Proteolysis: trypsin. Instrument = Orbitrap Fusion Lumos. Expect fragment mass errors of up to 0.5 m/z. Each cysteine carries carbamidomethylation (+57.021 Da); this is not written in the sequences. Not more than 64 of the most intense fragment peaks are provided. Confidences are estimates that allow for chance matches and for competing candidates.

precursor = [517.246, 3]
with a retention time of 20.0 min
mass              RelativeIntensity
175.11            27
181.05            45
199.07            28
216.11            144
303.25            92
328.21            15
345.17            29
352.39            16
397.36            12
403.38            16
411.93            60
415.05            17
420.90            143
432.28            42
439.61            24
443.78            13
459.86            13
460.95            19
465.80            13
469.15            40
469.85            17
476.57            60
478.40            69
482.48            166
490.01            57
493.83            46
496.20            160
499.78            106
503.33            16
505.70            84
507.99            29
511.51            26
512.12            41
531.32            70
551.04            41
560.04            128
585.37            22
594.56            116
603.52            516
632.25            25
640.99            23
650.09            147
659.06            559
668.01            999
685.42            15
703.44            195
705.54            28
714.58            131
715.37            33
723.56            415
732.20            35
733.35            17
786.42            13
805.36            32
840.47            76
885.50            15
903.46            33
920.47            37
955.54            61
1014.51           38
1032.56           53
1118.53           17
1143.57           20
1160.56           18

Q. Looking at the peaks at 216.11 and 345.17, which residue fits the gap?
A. Gap: 129.06 | Match: glutamate (E) | Residue mass: 129.04

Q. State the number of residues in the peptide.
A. Its length is 13 residues.

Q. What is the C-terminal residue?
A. Arginine [R].

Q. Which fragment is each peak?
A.
- 175.11: y1
- 303.25: y2
- 531.32: y4
- 703.44: y6
- 840.47: y7
- 420.90: y7(2+)
- 955.54: y8
- 478.40: y8(2+)
- 603.52: y10(2+)
- 668.01: y11(2+)
- 216.11: b2
- 345.17: b3
- 585.37: y5-17
- 594.56: y10-18(2+)
- 659.06: y11-18(2+)
- 199.07: b2-17
- 560.04: y9(2+) or b10(2+)

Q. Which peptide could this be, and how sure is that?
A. SQESYDHTAVEKR (very strong)

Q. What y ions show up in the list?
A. y1, y2, y4, y6, y7, y8, y10 and y11.

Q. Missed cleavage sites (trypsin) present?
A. Uncut after K12; total 1.